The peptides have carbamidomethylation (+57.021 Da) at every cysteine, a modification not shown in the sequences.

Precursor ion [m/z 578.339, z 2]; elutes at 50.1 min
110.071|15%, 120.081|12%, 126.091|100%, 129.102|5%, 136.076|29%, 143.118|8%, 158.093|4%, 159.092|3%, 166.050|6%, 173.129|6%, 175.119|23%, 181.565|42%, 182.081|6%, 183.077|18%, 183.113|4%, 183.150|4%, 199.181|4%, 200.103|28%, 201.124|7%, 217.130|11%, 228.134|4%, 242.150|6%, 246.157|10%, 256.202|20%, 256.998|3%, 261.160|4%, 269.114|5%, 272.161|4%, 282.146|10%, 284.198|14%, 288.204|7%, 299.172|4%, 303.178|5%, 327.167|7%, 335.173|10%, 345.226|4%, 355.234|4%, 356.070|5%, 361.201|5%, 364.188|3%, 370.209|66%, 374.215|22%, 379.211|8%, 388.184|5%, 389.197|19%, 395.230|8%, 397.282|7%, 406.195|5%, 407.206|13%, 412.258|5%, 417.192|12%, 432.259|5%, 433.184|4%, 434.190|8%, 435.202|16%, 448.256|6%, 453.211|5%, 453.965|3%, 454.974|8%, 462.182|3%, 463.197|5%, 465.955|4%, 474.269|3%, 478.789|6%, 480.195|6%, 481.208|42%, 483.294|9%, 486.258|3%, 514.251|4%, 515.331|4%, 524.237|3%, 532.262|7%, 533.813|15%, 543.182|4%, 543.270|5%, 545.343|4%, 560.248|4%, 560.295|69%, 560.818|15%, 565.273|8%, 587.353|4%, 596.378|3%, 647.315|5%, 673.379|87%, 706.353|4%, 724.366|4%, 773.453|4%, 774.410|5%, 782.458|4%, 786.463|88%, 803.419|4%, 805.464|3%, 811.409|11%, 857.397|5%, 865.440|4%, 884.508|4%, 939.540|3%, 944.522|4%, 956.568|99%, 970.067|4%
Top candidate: AQK[Acetyl]LLWQAR [high, 99%]
Modified residues: acetylation on K3; Explained intensity: 56%; Backbone bonds with an ion: 7 of 8; Stretches of unproven order: A1-Q2
Interpreted peaks: 175.119: y1; 246.157: y2; 374.215: y3; 560.295: y4; 673.379: y5; 786.463: y6; 956.568: y7; 478.789: y7 2+; 200.103: b2; 370.209: b3; 483.294: b4; 242.150: b4 2+; 596.378: b5; 782.458: b6; 158.093: y1-NH3; 543.270: y4-NH3; 939.540: y7-NH3; 183.077: b2-NH3; 256.202: int(K[Acetyl]L-CO); 284.198: int(K[Acetyl]L); 299.172: int(QK[Acetyl]); 397.282: int(K[Acetyl]LL); 412.258: int(QK[Acetyl]L); 126.091: K(ac)-NH3 immonium; 143.118: K(ac) immonium; 159.092: W immonium

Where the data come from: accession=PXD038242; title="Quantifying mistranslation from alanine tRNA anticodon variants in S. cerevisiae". Organism of origin: Saccharomyces cerevisiae. Sample details: material: cells; medium: medium lacking leucine and uracil. Digestion was done with trypsin. For these measurements the instrument was Orbitrap Eclipse and fragmentation was done by HCD.